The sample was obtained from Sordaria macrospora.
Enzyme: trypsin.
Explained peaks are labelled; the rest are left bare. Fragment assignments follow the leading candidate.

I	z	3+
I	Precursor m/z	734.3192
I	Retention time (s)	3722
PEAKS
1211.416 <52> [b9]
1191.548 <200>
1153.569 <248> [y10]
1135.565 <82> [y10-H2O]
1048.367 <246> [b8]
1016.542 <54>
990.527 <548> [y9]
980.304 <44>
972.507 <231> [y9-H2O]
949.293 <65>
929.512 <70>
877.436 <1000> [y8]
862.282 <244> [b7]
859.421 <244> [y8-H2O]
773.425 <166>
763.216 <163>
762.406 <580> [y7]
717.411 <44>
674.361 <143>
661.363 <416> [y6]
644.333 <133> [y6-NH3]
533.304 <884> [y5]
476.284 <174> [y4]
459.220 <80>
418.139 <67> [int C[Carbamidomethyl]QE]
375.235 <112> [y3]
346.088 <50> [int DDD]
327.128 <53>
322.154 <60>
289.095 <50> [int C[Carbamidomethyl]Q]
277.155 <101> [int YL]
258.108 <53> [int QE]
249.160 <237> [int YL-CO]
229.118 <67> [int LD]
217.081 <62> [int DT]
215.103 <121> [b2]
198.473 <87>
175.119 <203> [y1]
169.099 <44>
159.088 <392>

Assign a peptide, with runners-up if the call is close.
#1 VDDDC[Carbamidomethyl]QEWYLDTQGTSLR | very strong, 99%

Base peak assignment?
m/z 877.436 is identified as y8, representing the last 8 residues (DTQGTSLR), charge 1+.